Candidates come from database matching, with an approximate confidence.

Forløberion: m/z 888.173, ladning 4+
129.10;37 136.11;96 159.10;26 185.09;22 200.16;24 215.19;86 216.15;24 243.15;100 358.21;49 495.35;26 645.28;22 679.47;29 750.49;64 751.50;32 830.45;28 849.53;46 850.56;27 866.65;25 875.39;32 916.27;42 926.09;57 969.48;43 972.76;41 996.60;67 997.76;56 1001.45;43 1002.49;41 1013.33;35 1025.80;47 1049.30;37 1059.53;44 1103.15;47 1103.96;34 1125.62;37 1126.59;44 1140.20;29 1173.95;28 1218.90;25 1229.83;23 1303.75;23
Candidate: LEMTAVADIFDRDGDGYIDYYEFVAALHPNK picked at isotope +1 (low, 40%)
Observed mass: 3548.663 Da (M+1 peak)
Fragment annotation:
| m/z | ion |
|---|---|
| 129.10 | y1-H2O |
| 136.11 | Imm-Y |
| 215.19 | a2 |
| 243.15 | b2 |
| 358.21 | y3 |
| 495.35 | y4 |
| 645.28 | b6 |
| 679.47 | y6 |
| 750.49 | y7 |
| 751.50 | y7+i |
| 849.53 | y8 |
| 850.56 | y8+i |
| 996.60 | y9 |
| 1025.80 | y27³⁺ |
| 1049.30 | b19²⁺ |
| 1059.53 | y28³⁺ |
| 1103.15 | y29³⁺ |
| 1125.62 | y10 |
| 1140.20 | y30-H2O³⁺ or y30-NH3³⁺ |
| 1229.83 | y21²⁺ |

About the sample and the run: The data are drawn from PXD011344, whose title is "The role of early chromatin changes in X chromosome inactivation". Material from Mus musculus was analysed. Experimental condition: strain: TX1072 female embryonic stem cell line or derived clone; material: embryonic stem cell nuclear extract; extract: anti-FLAG immunoprecipitation, on-bead digest. Protease used: trypsin. These are HCD spectra acquired on Orbitrap Fusion. Fragment masses are of low resolution, good to about 0.5 m/z.